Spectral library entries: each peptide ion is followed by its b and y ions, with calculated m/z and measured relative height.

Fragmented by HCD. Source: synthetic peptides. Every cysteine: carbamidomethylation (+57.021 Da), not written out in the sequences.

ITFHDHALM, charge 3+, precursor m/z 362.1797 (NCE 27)
150.06(100) <y1>, 215.14(15) <b2>, 263.14(22) <y2>, 376.18(68) <b6^2+>, 411.70(78) <b7^2+>, 435.70(8) <y7^2+>, 471.24(4) <y4>, 486.22(31) <y8^2+>,
499.27(4) <b4>, 586.27(5) <y5>, 614.29(10) <b5>, 723.32(26) <y6>, 751.35(28) <b6>, 822.39(34) <b7>, 870.39(3) <y7>

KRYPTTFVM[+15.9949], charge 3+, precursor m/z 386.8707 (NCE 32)
166.05(100) <y1>, 265.12(4) <y2>, 273.16(2) <b4^2+>, 285.20(8) <b2>, 323.69(3) <b5^2+>, 374.21(7) <b6^2+>, 447.75(9) <b7^2+>, 448.27(8) <b3>,
545.32(2) <b4>, 646.37(5) <b5>, 747.41(11) <b6>, 894.48(19) <b7>

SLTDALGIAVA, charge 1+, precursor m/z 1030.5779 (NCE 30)
189.12(4) <y2>, 201.12(12) <b2>, 302.17(7) <b3>, 417.20(27) <b4>, 488.24(63) <b5>, 601.32(27) <b6>, 658.34(100) <b7>, 771.42(43) <b8>,
842.46(21) <b9>

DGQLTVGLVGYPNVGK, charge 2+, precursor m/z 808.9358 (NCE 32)
147.11(5) <y1>, 173.06(8) <b2>, 204.13(15) <y2>, 301.11(53) <b3>, 303.20(10) <y3>, 414.20(8) <b4>, 417.25(4) <y4>, 514.30(100) <y5>,
515.25(4) <b5>, 602.34(1) <y12^2+>, 614.31(3) <b6>, 671.34(4) <b7>, 677.36(12) <y6>, 734.38(42) <y7>, 784.42(4) <b8>, 833.45(22) <y8>,
883.49(2) <b9>, 946.54(7) <y9>, 1003.56(50) <y10>, 1102.63(20) <y11>, 1203.67(20) <y12>, 1316.76(5) <y13>

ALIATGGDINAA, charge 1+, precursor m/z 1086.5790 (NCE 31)
185.13(41) <b2>, 275.14(22) <y3>, 298.21(97) <b3>, 369.25(61) <b4>, 470.30(42) <b5>, 699.37(100) <b8>, 718.34(15) <y8>, 789.37(14) <y9>,
812.45(23) <b9>, 997.53(25) <b11>

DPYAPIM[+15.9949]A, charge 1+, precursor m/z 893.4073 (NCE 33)
213.09(12) <b2>, 237.09(98) <y2>, 350.17(16) <y3>, 376.15(40) <b3>, 447.23(100) <y4>, 518.26(24) <y5>, 544.24(13) <b5>, 657.32(3) <b6>

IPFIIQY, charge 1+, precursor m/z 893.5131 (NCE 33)
211.14(15) <b2>, 310.14(6) <y2>, 358.21(100) <b3>, 423.22(3) <y3>, 471.30(57) <b4>, 584.38(12) <b5>, 712.44(7) <b6>, 780.43(5) <y6>